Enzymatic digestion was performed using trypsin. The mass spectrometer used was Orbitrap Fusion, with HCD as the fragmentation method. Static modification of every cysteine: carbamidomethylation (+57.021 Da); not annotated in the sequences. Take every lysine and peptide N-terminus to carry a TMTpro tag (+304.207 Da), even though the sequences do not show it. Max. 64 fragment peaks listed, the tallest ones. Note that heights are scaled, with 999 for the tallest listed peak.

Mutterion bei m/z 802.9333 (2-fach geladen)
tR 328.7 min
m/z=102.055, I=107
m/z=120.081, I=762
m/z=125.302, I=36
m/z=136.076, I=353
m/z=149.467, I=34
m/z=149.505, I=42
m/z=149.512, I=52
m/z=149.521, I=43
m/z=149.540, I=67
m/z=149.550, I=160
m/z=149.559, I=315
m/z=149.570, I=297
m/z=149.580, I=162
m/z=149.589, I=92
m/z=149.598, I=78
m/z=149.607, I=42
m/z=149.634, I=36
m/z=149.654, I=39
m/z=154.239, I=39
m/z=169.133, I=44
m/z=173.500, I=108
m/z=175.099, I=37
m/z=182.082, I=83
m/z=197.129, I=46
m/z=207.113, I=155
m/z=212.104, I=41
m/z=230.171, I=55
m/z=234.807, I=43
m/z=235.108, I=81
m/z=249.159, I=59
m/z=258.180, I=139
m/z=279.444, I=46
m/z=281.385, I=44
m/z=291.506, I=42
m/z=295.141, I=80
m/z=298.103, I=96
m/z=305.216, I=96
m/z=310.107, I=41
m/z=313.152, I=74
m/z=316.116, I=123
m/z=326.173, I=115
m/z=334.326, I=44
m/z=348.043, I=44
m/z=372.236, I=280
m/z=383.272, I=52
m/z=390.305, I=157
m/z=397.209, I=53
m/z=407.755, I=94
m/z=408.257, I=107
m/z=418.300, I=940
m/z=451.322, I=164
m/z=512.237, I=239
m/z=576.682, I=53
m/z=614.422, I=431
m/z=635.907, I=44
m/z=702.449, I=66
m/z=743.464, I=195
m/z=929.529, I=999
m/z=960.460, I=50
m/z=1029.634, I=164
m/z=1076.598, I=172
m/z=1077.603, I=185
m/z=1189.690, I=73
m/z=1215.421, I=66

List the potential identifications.
* IPVEADFLYAY: 99%

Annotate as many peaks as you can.
929.529  b6
418.300  b1
120.081  imm. F
614.422  b3
136.076  imm. Y
512.237  PVEAD internal
743.464  b4
1077.603  b7 isotope
1076.598  b7
390.305  a1
316.116  EAD internal
326.173  PVE internal
102.055  imm. E
305.216  whole tag
298.103  EAD-H2O internal
182.082  y1
235.108  y2-H2O
1189.690  b8
397.209  PVEA internal
197.129  PV internal
169.133  PV-CO internal